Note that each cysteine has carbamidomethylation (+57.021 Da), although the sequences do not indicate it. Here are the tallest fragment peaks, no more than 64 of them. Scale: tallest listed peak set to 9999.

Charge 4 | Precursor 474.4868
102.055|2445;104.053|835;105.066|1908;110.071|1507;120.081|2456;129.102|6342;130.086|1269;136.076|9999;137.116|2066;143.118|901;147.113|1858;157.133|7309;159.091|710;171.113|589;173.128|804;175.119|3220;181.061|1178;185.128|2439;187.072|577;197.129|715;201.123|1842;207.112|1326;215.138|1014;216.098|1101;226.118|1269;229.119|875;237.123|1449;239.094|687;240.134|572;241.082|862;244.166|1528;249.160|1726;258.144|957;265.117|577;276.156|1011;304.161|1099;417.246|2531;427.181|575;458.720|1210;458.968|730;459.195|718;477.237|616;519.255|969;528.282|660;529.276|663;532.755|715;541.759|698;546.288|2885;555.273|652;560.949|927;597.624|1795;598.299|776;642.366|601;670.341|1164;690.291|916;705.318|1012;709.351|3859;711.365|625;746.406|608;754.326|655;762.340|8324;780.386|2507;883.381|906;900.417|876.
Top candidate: SQEELREDKAYQ(deam)LER
Confidence in the match: 0.99
Other contenders: none close
Modified residues: deamidation on Q12; Calculated monoisotopic mass: 1893.9068 Da; Precursor mass error: +5.9 ppm; Backbone bonds with an ion: 7 of 14; From protein: Afadin (AFDN, P55196); Residues: 1275-1289; Stretches of unproven order: S1-Q2, E3-K9
Fragment matches: immonium Y (136.076) | y5 (709.351) | y1 (175.119) | y4 (546.288) | y3 (417.246) | y6 (780.386) | immonium E (102.055) | b2 (216.098) | y2 (304.161) | int REDK (529.276) | y4-H2O (528.282) | int AYQ(deam)L (477.237)

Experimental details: Material from Homo sapiens was analysed. Sample conditions: material: breast tumour tissue (FFPE) spiked with super-SILAC mix. Peptides were produced with trypsin as the protease. The technique used to fragment the peptides was HCD.